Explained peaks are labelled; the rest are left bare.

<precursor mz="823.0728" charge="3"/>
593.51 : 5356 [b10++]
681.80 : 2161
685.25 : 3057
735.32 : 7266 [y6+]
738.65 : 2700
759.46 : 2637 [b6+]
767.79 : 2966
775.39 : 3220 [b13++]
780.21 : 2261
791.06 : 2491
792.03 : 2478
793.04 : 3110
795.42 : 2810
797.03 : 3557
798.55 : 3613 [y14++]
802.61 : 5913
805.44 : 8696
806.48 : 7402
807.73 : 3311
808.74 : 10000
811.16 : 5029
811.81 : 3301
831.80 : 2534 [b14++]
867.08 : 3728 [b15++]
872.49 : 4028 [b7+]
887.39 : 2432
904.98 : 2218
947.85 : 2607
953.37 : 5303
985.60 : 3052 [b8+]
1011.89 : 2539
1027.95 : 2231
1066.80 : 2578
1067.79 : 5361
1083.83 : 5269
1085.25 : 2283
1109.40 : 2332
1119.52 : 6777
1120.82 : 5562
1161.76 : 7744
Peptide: [+57.0215]-WFSAPLLLEASEFLAEDSQEK
Estimated probability: 35%
Observed mass: 2466.197 Da

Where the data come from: Biological source: Rattus norvegicus. Experimental condition: strain: A10 (ATCC CRL-1476); material: aortic vascular smooth muscle cells; medium: high glucose DMEM with 10% fetal bovine serum; treatment: rabbit serum control pull-down; extract: immunoprecipitate eluate. The enzyme used for digestion was trypsin. The instrument in this experiment was LTQ Orbitrap Elite; ions were fragmented by CID. Fragment masses are of low resolution, good to about 0.5 m/z.